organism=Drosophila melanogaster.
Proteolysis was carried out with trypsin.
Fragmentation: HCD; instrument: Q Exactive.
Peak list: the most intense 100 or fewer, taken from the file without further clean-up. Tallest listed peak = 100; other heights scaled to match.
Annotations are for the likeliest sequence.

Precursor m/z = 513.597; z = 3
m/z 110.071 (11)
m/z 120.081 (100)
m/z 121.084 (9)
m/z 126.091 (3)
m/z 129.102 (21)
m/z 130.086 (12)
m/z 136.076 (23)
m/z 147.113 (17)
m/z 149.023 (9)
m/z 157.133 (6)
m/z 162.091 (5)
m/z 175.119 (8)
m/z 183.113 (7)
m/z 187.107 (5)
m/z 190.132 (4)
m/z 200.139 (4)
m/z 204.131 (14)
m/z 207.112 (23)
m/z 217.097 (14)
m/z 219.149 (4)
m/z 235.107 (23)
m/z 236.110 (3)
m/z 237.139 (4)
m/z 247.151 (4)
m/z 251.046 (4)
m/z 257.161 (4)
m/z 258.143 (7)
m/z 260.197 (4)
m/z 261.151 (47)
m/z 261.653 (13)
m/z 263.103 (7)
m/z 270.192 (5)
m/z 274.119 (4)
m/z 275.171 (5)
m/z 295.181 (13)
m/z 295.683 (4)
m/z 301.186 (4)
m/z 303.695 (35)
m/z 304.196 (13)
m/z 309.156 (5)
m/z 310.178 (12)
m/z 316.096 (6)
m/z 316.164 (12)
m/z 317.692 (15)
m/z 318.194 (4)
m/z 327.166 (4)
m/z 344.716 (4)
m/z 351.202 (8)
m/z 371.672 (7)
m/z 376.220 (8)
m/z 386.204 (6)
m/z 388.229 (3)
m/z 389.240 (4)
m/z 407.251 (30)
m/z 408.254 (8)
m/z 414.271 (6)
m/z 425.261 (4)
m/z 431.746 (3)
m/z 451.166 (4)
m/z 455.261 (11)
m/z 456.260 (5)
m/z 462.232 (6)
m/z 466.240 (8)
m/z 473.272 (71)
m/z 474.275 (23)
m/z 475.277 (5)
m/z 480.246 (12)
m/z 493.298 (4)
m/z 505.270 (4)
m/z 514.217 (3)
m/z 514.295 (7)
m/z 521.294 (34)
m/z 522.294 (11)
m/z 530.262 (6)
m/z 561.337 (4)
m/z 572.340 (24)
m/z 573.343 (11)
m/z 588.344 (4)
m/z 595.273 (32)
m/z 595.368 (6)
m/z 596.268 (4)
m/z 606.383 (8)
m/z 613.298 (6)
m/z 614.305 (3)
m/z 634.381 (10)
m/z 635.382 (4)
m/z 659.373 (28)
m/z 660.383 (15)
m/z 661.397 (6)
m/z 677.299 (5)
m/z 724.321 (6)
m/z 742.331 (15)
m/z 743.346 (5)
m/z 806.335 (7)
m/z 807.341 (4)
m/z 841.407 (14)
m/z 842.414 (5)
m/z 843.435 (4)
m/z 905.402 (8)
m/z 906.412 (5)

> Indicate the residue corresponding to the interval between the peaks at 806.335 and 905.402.
The peaks are 99.067 apart, matching valine (V) with residue mass 99.068.

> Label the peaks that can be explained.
[(147.113, "y1 +K"), (310.178, "y2 +Y"), (530.262, "y4 +GY"), (677.299, "y5 +M[+15.9949]"), (806.335, "y6 +E"), (905.402, "y7 +V"), (270.192, "b2 +RI"), (407.251, "b3 +H"), (204.131, "b3^2+"), (521.294, "b4 +N"), (261.151, "b4^2+"), (634.381, "b5 +I"), (317.692, "b5^2+"), (431.746, "b7^2+ +VE"), (505.270, "b8^2+ +M[+15.9949]"), (129.102, "y1-H2O"), (130.086, "y1-NH3"), (613.298, "y5-CH4SO"), (841.407, "y7-CH4SO"), (389.240, "b3-H2O"), (493.298, "a4"), (606.383, "a5"), (110.071, "immonium H"), (136.076, "immonium Y"), (261.653, "b4^2+ M+1"), (318.194, "b5^2+ M+1"), (408.254, "b3 M+1"), (522.294, "b4 M+1"), (614.305, "y5-CH4SO M+1"), (635.382, "b5 M+1"), (807.341, "y6 M+1"), (842.414, "y7-CH4SO M+1"), (906.412, "y7 M+1")]

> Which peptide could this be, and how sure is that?
RIHNIVEM[+15.9949]GYYK, 99%

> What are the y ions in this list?
y1, y2, y4, y5, y6 and y7.

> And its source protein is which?
Larval serum protein 1 beta chain (Lsp1beta, P11996), residues 402 to 413.

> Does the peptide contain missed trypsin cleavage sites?
Uncut after R1; total 1.

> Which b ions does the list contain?
b2, b3, b4, b5, b7 and b8.